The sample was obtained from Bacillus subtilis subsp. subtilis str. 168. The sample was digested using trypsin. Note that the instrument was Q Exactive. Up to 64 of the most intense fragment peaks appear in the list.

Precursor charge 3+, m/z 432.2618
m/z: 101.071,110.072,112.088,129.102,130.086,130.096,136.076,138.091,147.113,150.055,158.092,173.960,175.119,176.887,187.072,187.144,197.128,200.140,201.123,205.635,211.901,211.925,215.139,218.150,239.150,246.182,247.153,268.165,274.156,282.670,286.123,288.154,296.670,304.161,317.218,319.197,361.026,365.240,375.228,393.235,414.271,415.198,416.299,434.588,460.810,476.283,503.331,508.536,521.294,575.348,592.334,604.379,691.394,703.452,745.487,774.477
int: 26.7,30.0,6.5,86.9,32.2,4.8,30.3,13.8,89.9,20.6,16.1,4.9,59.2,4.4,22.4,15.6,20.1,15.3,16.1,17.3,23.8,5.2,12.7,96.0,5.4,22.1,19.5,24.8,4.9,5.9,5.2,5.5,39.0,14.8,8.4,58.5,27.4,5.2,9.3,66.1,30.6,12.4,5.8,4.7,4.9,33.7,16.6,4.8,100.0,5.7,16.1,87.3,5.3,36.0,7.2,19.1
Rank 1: RVHQAVTSLRK - very high, 99%
Modified residues: none
Organism: Bacillus subtilis
Observed mass: 1293.764 Da
Peak identities: 101.071 = imm Q; 110.072 = imm H; 112.088 = imm R-NH3; 129.102 = y1-H2O; 130.086 = y1-NH3; 147.113 = y1; 200.140 = y3-NH3²⁺; 201.123 = int VT; 239.150 = b2-NH3; 288.154 = b5-NH3²⁺; 296.670 = b5²⁺; 365.240 = a3; 375.228 = b3-H2O; 393.235 = b3; 416.299 = y3; 503.331 = y4; 521.294 = b4; 592.334 = b5; 604.379 = y5; 691.394 = b6; 703.452 = y6; 774.477 = y7